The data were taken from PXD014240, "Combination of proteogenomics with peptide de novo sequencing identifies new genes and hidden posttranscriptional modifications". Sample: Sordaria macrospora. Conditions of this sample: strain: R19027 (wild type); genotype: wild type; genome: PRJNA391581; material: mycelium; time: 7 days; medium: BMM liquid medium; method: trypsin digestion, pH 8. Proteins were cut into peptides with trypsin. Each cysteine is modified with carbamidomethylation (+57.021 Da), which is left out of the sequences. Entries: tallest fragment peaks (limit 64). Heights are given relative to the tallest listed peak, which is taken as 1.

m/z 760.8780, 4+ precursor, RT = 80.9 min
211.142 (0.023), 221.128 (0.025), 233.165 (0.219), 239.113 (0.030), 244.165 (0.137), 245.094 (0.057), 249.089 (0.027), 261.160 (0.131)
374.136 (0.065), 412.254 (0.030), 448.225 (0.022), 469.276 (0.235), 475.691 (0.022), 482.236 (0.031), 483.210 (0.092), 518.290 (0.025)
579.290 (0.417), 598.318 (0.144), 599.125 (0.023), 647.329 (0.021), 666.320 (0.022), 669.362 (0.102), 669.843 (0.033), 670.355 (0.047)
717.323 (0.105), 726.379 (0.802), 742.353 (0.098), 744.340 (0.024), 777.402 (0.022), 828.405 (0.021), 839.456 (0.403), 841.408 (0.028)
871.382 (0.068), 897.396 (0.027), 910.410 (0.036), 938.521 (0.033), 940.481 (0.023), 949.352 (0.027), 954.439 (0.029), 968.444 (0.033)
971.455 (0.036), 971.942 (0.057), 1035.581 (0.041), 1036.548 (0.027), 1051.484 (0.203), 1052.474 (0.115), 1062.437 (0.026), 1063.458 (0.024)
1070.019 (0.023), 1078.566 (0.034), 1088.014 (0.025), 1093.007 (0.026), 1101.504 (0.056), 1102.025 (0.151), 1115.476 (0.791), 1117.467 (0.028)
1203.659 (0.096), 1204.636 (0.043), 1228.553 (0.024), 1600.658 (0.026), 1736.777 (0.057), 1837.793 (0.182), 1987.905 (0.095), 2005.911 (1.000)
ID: TM(ox)EDTHAFLYNFLHTPAPVLGAEGPAPK
ID confidence: high
Elemental formula: C139H206N34O41S
Calculated monoisotopic mass: 3039.4800 Da
Matched intensity: 52%
From protein: PPM-type phosphatase domain-containing protein (SMACR_12795, A0A8S8ZX56)
Taxon: Sordaria macrospora
Measured neutral mass: 3039.483 Da
Ion assignments:
- 244.165: y_2
- 412.254: y_4
- 469.276: y_5
- 598.318: y_6
- 669.362: y_7
- 726.379: y_8
- 839.456: y_9
- 938.521: y_10
- 1035.581: y_11
- 518.290: y_11++
- 1203.659: y_13
- 249.089: b_2
- 1062.437: b_9
- 1736.777: b_14
- 1837.793: b_15
- 2005.911: b_17
- 1101.504: b_19++
- 910.410: b_15-H2O++
- 1987.905: b_17-H2O
- 1093.007: b_19-NH3++
- 239.113: internal TH
Probable second peptide in the scan: IFTPLLHYLDDNKEIIPM(ox)EYPYGSR, 4+, precursor 760.88. Ions: b_2 261.160, y_4 482.236, y_5 579.290, y_6 742.353, y_9 1115.476